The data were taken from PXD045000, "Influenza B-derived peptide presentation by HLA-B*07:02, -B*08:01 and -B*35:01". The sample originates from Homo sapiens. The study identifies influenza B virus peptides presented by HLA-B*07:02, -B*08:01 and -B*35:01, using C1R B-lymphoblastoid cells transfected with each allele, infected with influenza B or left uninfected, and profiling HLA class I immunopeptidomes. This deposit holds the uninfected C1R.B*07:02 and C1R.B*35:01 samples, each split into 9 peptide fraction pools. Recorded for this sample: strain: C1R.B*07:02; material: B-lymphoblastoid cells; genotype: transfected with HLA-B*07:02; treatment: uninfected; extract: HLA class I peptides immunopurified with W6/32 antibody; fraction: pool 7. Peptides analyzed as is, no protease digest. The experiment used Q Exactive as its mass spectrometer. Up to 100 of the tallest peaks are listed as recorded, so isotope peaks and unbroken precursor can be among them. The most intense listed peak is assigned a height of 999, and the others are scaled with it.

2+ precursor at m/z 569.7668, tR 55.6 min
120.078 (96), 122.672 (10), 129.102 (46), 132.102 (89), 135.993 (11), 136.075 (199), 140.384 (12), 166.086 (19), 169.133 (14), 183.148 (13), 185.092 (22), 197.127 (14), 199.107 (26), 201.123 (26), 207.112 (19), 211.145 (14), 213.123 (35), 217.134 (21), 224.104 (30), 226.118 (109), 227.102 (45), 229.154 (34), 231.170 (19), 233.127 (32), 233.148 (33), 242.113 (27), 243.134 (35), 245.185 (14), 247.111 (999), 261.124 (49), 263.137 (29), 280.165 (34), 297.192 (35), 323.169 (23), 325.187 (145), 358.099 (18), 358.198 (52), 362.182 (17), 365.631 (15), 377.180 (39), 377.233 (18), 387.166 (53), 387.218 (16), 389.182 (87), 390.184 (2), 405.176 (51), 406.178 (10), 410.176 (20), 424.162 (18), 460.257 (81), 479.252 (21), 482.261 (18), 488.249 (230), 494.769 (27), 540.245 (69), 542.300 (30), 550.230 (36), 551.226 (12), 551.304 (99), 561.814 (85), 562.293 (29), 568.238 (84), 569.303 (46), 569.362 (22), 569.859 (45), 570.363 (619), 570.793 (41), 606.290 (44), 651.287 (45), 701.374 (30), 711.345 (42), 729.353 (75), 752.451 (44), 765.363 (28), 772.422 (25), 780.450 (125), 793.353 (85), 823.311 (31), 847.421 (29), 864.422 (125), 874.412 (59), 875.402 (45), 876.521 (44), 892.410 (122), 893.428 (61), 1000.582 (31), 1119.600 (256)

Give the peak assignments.
ion	m/z
y2	247.111
y3	410.176
y6	651.287
b2	261.124
b3	389.182
b4	488.249
b7	729.353
b8	892.410
b7-H2O	711.345
b8-H2O	874.412
b8-NH3	875.402
a2	233.127
a4	460.257
a8	864.422
internal VP-CO	169.133
internal VP	197.127
internal PGS-H2O	224.104
internal PQ	226.118
internal PGS	242.113
internal PQV	325.187
internal PGSY	405.176
immonium Y	136.075
b3 isotope	390.184
internal PGSY isotope	406.178

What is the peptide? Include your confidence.
1) YPQVPGSYPM [0.98]

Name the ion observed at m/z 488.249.
The identity of the m/z 488.249 peak is b4: the first 4 residues (YPQV), charge 1+.

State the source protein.
RNA-binding protein EWS (EWSR1, Q01844), residues 172 to 181.

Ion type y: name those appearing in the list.
y2, y3 and y6.

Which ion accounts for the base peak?
That's y2 at m/z 247.111, in other words the last 2 residues (PM), charge 1+.